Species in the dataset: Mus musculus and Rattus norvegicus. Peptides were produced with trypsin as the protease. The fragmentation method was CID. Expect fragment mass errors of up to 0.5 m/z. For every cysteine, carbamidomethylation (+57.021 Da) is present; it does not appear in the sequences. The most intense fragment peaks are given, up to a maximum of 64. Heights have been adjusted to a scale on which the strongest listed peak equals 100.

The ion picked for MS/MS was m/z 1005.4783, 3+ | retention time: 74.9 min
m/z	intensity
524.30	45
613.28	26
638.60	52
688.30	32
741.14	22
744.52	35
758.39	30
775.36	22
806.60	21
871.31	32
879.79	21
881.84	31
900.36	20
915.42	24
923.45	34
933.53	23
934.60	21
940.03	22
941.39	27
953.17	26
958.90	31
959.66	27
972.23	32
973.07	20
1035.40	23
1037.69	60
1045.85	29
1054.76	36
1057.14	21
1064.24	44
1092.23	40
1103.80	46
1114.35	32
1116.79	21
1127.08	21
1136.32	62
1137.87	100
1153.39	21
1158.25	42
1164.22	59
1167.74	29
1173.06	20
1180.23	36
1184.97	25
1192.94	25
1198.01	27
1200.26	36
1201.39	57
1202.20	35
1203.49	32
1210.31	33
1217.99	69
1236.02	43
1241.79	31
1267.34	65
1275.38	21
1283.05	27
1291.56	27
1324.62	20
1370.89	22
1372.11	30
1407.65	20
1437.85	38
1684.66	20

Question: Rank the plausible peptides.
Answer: [-17.0265]-QIEQMQSLISDAEERGEQALQDAWQK
Posterior probability: 99%

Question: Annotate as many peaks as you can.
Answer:
1137.87 y20^2
1267.34 y22^2
1037.69 y18^2
1201.39 y21^2
1064.24 b19^2
923.45 b8-H2O
871.31 b15^2
758.39 y6-NH3
941.39 b8
613.28 b5
1184.97 b21^2
1370.89 b24^2
741.14 b6
775.36 y6
879.79 y15^2
900.36 b16^2